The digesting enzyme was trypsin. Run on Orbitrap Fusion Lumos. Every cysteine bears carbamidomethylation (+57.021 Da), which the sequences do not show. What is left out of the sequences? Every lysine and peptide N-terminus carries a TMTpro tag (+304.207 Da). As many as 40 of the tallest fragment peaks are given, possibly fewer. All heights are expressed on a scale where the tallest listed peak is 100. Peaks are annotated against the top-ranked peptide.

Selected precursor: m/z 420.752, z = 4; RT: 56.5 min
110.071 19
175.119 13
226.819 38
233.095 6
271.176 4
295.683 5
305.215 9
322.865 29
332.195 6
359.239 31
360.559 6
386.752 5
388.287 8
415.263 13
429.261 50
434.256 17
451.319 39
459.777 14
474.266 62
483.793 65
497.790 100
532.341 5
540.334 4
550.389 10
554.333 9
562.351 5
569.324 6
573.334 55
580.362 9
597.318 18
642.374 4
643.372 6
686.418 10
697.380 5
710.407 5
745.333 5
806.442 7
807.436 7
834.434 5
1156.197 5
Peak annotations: 110.07 = immonium H; 175.12 = y(1); 271.18 = y(2)-NH3; 295.68 = b(2)^2; 305.22 = cleaved tag; 332.20 = b(6)^3; 359.24 = y(3); 429.26 = b(5)^2; 434.26 = b(1); 474.27 = y(4); 497.79 = b(6)^2; 554.33 = b(7)^2; 573.33 = y(5); 686.42 = y(6); 806.44 = y(7)-NH3
First choice: ERPIGHLVDALR
P(correct): 99%
Calculated mass: 1678.9803 Da
Intensity explained: 55%
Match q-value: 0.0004
Observed mass: 1678.979 Da
Stretches of unproven order: P3-G5, A10-L11